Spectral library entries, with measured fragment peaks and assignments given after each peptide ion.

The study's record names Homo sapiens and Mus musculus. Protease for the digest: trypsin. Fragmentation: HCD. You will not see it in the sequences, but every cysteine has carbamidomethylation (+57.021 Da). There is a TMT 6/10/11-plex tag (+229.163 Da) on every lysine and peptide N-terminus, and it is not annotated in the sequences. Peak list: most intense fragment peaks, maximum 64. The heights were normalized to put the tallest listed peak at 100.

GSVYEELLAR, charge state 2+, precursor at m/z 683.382
894.440=100.00 <b6>
1208.629=80.15
175.117=70.73 <y1>
1007.523=48.78 <b7>
765.395=48.64 <b5>
230.168=46.75 <tag ion>
1207.626=42.11
472.322=33.84 <y4>
473.293=25.46 <b3>
636.353=25.02 <b4>
601.365=24.51 <y5>
893.467=19.38 <y7>
374.221=17.97 <b2>
1136.593=17.41
229.127=16.67 <y2-NH3>
1120.608=15.41 <b8>
674.374=14.94 <precursor-H2O²⁺>
158.091=14.89 <y1-NH3>
110.070=14.81
1191.626=14.70 <b9>
866.444=14.18 <a6>
287.189=12.98 <b1>
445.295=11.92 <a3>
1079.572=11.76 <y9>
136.074=10.98 <Imm-Y>
342.211=10.73 <y3-NH3>
246.155=10.10 <y2>
1192.613=9.60
422.154=8.88 <int YEE>
730.407=8.82 <y6>
737.400=8.80 <a5>
376.273=8.54
156.075=8.46
447.722=8.21
1190.602=8.03
348.153=7.89
979.531=7.43 <a7>
330.142=7.38
346.228=6.67 <a2>
259.091=6.44 <int EE>
293.113=5.83 <int YE>
570.382=5.67
185.091=5.50
178.305=5.48
992.529=5.30 <y8>
359.240=5.09 <y3>
527.374=4.98
455.290=4.87
259.196=4.81 <a1>
850.421=4.59
383.202=4.48
120.080=4.48
112.086=4.39 <Imm-R-NH3>
504.263=4.13
1139.551=4.05
188.158=3.98
965.483=3.87
414.292=3.83
472.253=3.78
864.437=3.59
829.388=3.42
114.065=3.40
617.363=3.35
178.289=3.33
Estimated confidence: confident, 99%

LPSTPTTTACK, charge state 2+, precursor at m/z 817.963
230.170=100.00 <tag ion>
343.254=42.85 <b1>
315.259=36.82 <a1>
1292.677=34.08 <y10>
1007.540=25.10 <y7>
376.276=15.09 <y1>
536.307=15.01 <y2>
607.344=10.29 <y3>
708.393=8.23 <y4>
809.441=7.85 <y5>
1477.776=6.92
628.387=6.74 <b4>
910.489=6.45 <y6>
527.337=6.21 <b3>
1195.631=6.04 <y9>
149.296=5.92
785.938=5.29
600.393=5.23 <a4>
188.158=5.18
268.128=4.89
173.149=4.77
440.306=4.76 <b2>
1293.653=4.75
646.836=4.56 <y10²⁺>
1480.778=4.35
176.160=4.18
1108.579=4.04 <y8>
167.081=3.99
248.179=3.32
1478.806=2.97
545.793=2.91 <y8-H2O²⁺>
364.864=2.69
147.721=2.66
1405.759=2.57
308.732=2.57
372.225=2.40
256.428=2.39
241.419=2.31
166.784=2.24
178.294=2.12
146.878=2.11
175.157=2.09
150.002=1.90
114.494=1.66
Estimated confidence: confident, 99%